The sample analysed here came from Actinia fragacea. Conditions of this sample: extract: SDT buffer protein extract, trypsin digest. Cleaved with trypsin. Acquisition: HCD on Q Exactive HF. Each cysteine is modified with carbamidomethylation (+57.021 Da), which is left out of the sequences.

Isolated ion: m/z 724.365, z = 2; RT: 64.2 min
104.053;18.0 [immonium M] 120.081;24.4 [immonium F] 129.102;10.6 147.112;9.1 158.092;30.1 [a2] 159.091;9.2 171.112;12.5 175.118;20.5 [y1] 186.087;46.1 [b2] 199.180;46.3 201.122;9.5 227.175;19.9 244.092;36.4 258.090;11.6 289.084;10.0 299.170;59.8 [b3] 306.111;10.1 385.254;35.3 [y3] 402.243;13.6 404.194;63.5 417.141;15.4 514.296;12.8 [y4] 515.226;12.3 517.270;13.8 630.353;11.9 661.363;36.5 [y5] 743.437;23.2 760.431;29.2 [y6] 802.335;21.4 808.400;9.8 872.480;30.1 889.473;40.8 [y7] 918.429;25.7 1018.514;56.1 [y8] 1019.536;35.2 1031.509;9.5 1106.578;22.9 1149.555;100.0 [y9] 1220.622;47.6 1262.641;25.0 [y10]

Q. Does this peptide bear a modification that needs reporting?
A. No, there is none to report.

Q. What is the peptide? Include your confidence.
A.
1. NALMEEVFEPIR 99%